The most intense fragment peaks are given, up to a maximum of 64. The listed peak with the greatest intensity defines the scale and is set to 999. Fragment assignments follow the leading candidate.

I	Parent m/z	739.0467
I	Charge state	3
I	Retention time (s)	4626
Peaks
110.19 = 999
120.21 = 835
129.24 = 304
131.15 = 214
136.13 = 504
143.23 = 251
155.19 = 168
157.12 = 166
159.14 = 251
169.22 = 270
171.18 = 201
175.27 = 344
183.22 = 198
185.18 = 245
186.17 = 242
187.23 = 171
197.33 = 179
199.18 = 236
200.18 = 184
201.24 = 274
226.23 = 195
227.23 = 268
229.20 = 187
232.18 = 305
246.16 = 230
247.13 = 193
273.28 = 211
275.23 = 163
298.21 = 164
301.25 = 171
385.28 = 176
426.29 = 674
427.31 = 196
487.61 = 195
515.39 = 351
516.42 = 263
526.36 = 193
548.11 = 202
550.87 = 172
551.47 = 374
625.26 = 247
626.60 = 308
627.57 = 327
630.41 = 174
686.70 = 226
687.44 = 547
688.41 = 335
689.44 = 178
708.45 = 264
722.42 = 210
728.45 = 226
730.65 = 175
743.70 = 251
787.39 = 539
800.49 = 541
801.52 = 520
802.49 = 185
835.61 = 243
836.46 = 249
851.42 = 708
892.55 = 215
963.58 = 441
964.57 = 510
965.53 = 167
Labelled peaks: {"H immonium": 110.19, "a2": 131.15, "Y immonium": 136.13, "y1-H2O": 157.12, "b2": 159.14, "y1": 175.27, "b3": 273.28, "y3-NH3": 385.28, "y4": 515.39, "y9 2+": 550.87, "y5": 630.41, "y17 3+": 686.70, "y6": 687.44, "b12 2+": 708.45, "y7": 800.49, "y14 2+": 835.61, "y8": 963.58}
Proposed peptides:
1) SANC(+57.02)LK(+57.02)AEAIHYIGDLVQR	0.70
2) something else	0.30
Observed mass: 2214.118 Da

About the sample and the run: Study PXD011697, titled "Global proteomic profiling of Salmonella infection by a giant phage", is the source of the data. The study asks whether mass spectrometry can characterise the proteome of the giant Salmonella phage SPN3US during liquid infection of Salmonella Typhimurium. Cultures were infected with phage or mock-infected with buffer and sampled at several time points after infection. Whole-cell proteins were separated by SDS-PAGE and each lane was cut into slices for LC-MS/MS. Experimental condition: organism: Salmonella enterica serovar Typhimurium; material: cells; medium: M9CA medium with glucose. Digestion: trypsin. MS instrument: Orbitrap Fusion Lumos. Expect fragment mass errors of up to 0.5 m/z.